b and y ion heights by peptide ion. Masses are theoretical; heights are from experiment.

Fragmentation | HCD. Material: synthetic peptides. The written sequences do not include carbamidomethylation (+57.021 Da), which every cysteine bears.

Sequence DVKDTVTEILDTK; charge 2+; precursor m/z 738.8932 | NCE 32
* 147.113|280 [y1+]
* 215.103|80 [b2+]
* 248.160|689 [y2+]
* 343.198|100 [b3+]
* 363.187|350 [y3+]
* 458.225|310 [b4+]
* 476.271|280 [y4+]
* 559.272|150 [b5+]
* 589.356|190 [y5+]
* 631.846|999 [y11++]
* 681.380|280 [y12++]
* 718.398|100 [y6+]
* 819.446|579 [y7+]
* 888.431|90 [b8+]
* 918.514|260 [y8+]
* 1019.562|569 [y9+]
* 1114.599|100 [b10+]
* 1134.589|999 [y10+]
* 1229.626|150 [b11+]
* 1262.684|270 [y11+]

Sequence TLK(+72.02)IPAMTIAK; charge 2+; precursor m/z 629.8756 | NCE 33
* 147.113|185 [y1+]
* 215.139|200 [b2+]
* 218.150|119 [y2+]
* 331.234|97 [y3+]
* 366.210|21 [y7++]
* 415.255|875 [b3+]
* 432.282|156 [y4+]
* 528.339|50 [b4+]
* 563.322|70 [y5+]
* 634.359|48 [y6+]
* 731.412|999 [y7+]
* 844.496|252 [y8+]
* 1044.612|92 [y9+]

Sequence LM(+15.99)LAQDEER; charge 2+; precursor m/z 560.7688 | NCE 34
* 175.119|146 [y1+]
* 261.127|316 [b2+]
* 304.162|98 [y2+]
* 374.211|84 [b3+]
* 433.204|113 [y3+]
* 504.227|16 [y8++]
* 548.231|98 [y4+]
* 676.290|205 [y5+]
* 747.327|552 [y6+]
* 860.411|999 [y7+]
* 1007.446|58 [y8+]

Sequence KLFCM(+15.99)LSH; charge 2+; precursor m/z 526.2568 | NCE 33
* 156.077|999 [y1+]
* 242.186|110 [b2+]
* 243.109|351 [y2+]
* 356.193|99 [y3+]
* 389.255|55 [b3+]
* 405.667|22 [y6++]
* 503.228|66 [y4+]
* 549.285|22 [b4+]
* 663.259|110 [y5+]
* 696.321|22 [b5+]
* 809.405|22 [b6+]
* 810.327|263 [y6+]
* 896.437|44 [b7+]
* 923.411|110 [y7+]

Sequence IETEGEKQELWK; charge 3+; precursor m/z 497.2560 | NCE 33
* 147.113|450 [y1+]
* 243.134|410 [b2+]
* 333.192|440 [y2+]
* 344.182|20 [b3+]
* 416.240|50 [y6++]
* 446.276|120 [y3+]
* 458.225|10 [b8++]
* 480.761|10 [y7++]
* 509.272|370 [y8++]
* 573.793|200 [y9++]
* 575.319|100 [y4+]
* 624.317|999 [y10++]
* 688.838|719 [y11++]
* 703.377|130 [y5+]
* 831.472|130 [y6+]
* 915.442|100 [b8+]
* 960.515|30 [y7+]
* 1017.536|220 [y8+]
* 1044.484|60 [b9+]
* 1146.579|50 [y9+]

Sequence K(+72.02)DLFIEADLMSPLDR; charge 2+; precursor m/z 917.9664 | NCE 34
* 175.119|666 [y1+]
* 316.150|121 [b2+]
* 429.234|155 [b3+]
* 500.283|77 [y4+]
* 576.303|34 [b4+]
* 946.466|48 [y8+]
* 1146.546|97 [y10+]
* 1248.618|999 [b10+]
* 1259.630|49 [y11+]
* 1406.698|42 [y12+]

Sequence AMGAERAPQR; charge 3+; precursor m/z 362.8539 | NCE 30
* 175.119|110 [y1+]
* 203.085|30 [b2+]
* 314.188|60 [y5++]
* 378.709|20 [y6++]
* 400.230|80 [y3+]
* 414.228|50 [y7++]
* 442.738|999 [y8++]
* 471.267|90 [y4+]
* 508.259|220 [y9++]

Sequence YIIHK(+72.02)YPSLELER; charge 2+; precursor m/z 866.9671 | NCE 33
* 175.119|222 [y1+]
* 277.155|253 [b2+]
* 304.162|16 [y2+]
* 390.239|25 [b3+]
* 417.246|108 [y3+]
* 527.298|144 [b4+]
* 546.288|35 [y4+]
* 659.372|22 [y5+]
* 672.351|320 [y10++]
* 727.414|173 [b5+]
* 728.893|77 [y11++]
* 746.404|56 [y6+]
* 785.435|10 [y12++]
* 843.457|838 [y7+]
* 890.477|80 [b6+]
* 1006.520|999 [y8+]
* 1074.562|14 [b8+]
* 1187.646|15 [b9+]
* 1206.636|818 [y9+]
* 1316.688|15 [b10+]
* 1343.695|398 [y10+]
* 1456.779|133 [y11+]

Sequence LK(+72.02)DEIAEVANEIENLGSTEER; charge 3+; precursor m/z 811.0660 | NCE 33
* 175.119|214 [y1+]
* 304.162|167 [y2+]
* 314.207|184 [b2+]
* 371.703|46 [b6++]
* 429.234|133 [b3+]
* 433.204|61 [y3+]
* 436.224|76 [b7++]
* 485.758|129 [b8++]
* 521.277|74 [b9++]
* 534.252|109 [y4+]
* 558.277|261 [b4+]
* 621.284|241 [y5+]
* 642.820|188 [b11++]
* 671.361|152 [b5+]
* 678.305|999 [y6+]
* 742.398|138 [b6+]
* 791.389|230 [y7+]
* 871.441|444 [b7+]
* 905.432|443 [y8+]
* 970.509|130 [b8+]
* 1034.475|710 [y9+]
* 1041.546|66 [b9+]
* 1147.559|309 [y10+]
* 1276.602|120 [y11+]
* 1284.632|92 [b11+]
* 1390.645|150 [y12+]
* 1461.682|58 [y13+]

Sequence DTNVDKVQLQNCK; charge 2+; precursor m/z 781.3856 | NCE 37
* 147.113|280 [y1+]
* 217.082|549 [b2+]
* 307.143|999 [y2+]
* 331.125|969 [b3+]
* 421.186|759 [y3+]
* 430.193|350 [b4+]
* 509.279|110 [y8++]
* 545.220|170 [b5+]
* 549.245|320 [y4+]
* 566.793|90 [y9++]
* 616.327|40 [y10++]
* 662.329|569 [y5+]
* 673.315|90 [b6+]
* 723.872|80 [y12++]
* 772.384|509 [b7+]
* 790.388|450 [y6+]
* 889.456|529 [y7+]
* 900.442|200 [b8+]
* 1013.526|40 [b9+]
* 1017.551|250 [y8+]
* 1132.578|519 [y9+]
* 1231.646|90 [y10+]
* 1345.689|40 [y11+]